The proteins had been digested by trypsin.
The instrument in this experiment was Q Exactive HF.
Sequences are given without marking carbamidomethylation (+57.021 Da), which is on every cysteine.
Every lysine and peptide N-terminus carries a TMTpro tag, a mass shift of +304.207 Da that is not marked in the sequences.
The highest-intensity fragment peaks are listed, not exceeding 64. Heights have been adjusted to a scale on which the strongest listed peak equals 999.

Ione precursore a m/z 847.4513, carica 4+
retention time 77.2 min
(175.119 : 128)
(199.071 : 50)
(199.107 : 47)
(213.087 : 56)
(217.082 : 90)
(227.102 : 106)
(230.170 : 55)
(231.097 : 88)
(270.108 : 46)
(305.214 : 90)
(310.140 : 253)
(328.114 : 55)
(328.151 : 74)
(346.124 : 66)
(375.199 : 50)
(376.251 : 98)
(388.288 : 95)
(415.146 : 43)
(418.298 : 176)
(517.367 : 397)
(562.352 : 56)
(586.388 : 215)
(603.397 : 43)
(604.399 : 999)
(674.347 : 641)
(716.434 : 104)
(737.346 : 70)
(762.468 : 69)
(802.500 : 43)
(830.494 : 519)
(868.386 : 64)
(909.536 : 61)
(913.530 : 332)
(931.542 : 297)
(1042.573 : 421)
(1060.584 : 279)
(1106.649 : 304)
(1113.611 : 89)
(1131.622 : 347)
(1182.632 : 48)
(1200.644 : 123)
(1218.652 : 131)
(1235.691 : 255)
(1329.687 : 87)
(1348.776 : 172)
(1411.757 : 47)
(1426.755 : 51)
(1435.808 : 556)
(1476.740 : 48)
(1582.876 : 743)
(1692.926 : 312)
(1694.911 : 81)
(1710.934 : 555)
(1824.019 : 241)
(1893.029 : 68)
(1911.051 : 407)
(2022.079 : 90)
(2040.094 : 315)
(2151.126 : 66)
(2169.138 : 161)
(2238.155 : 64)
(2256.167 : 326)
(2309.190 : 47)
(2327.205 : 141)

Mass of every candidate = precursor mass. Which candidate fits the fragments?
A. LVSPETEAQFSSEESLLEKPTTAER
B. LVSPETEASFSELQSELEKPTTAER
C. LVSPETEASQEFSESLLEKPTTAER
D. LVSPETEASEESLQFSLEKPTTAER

Best fit: D
For the b and y ions, the match counts are 15 for A, 20 for B, 17 for C and 24 for D.

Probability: 0.99
Peak identities:
mz,ion
175.12,y1 +R
375.20,y3 +AE
674.35,y6 +PTT
1106.65,y7 +K
1235.69,y8 +E
1348.78,y9 +L
1435.81,y10 +S
1582.88,y11 +F
1710.93,y12 +Q
1824.02,y13 +L
1911.05,y14 +S
2040.09,y15 +E
2169.14,y16 +E
2256.17,y17 +S
2327.21,y18 +A
418.30,b1 +L
517.37,b2 +V
604.40,b3 +S
830.49,b5 +PE
931.54,b6 +T
1060.58,b7 +E
1131.62,b8 +A
1218.65,b9 +S
1476.74,b11 +EE
1692.93,y12-H2O
1893.03,y14-H2O
2022.08,y15-H2O
2151.13,y16-H2O
2238.16,y17-H2O
2309.19,y18-H2O
586.39,b3-H2O
913.53,b6-H2O
1042.57,b7-H2O
1113.61,b8-H2O
1200.64,b9-H2O
1329.69,b10-H2O
802.50,a5
199.07,internal SE-H2O
199.11,internal PT
213.09,internal ET-H2O
217.08,internal SE
227.10,internal PE
231.10,internal ET
310.14,internal PET-H2O
328.11,internal SEE-H2O
328.15,internal PET
346.12,internal SEE
562.35,internal EK
762.47,internal SLEK
305.21,intact tag